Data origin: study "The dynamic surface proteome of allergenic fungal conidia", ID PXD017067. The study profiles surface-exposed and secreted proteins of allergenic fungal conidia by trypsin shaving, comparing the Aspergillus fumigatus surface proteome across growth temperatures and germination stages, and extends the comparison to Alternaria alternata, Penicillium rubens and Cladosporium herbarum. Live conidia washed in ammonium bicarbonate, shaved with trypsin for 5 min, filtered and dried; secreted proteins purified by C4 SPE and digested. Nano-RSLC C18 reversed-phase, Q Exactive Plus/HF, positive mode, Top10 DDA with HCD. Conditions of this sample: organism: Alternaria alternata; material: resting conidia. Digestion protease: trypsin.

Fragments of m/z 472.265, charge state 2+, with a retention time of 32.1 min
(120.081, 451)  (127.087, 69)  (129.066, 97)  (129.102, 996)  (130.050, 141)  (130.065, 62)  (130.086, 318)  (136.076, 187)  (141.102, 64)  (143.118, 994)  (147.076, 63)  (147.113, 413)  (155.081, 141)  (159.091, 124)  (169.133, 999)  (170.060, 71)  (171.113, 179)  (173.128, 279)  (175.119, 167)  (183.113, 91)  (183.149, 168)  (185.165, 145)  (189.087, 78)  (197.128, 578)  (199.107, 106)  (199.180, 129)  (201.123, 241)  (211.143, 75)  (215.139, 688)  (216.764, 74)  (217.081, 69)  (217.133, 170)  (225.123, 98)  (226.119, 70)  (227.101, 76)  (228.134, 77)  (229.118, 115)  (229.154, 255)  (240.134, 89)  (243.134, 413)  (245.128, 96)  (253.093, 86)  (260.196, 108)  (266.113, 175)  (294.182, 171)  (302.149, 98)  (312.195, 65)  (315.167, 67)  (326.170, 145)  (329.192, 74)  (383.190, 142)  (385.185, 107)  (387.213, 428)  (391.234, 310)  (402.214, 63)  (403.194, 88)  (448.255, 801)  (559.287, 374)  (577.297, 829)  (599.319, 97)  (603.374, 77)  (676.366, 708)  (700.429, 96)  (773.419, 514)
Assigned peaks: y1 +K = 147.113, y2 +F = 294.182, y3 +P = 391.234, y4 +G = 448.255, y5 +E = 577.297, y6 +V = 676.366, y7 +P = 773.419, y7++ = 387.213, b2 +GL = 171.113, y1-H2O = 129.102, y1-NH3 = 130.086, y5-H2O = 559.287, a2 = 143.118, int(GP-CO) = 127.087, int(GP) = 155.081, int(PV-CO) = 169.133, int(LP-CO) = 183.149, int(PV) = 197.128, int(VE-CO) = 201.123, int(LP) = 211.143, int(PF-CO) = 217.133, int(VE) = 229.118, int(PF) = 245.128, int(GPF) = 302.149, int(PVE) = 326.170, int(PVEG) = 383.190, Imm-F = 120.081
Potential peptides:
* GLPVEGPFK | high
PTMs: none
Calculated monoisotopic mass: 942.5175 Da
Explained intensity: 69%
Bonds covered: 7 of 8
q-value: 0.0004
Specificity: one end was not made by the enzyme